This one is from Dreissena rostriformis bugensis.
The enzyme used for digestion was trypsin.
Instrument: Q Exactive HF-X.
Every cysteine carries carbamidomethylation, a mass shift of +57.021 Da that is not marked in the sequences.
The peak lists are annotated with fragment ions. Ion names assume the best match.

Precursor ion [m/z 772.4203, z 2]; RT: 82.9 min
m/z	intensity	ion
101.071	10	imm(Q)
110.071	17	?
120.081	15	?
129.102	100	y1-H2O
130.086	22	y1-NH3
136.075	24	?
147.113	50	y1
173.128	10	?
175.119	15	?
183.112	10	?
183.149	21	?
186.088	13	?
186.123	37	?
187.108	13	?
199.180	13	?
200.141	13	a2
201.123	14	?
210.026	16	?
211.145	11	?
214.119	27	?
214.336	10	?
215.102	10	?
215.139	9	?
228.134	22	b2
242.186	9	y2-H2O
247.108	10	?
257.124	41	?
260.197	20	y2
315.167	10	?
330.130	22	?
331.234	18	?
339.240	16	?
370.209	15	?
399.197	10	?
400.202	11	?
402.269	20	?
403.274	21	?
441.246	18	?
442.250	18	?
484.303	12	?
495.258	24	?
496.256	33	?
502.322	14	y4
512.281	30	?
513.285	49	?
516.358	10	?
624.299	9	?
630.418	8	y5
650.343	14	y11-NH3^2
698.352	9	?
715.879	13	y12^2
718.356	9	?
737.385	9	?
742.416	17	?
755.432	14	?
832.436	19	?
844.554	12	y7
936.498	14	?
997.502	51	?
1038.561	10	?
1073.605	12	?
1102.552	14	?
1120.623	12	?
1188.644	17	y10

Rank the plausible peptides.
#1 LNQDNDTLKELLK (0.99)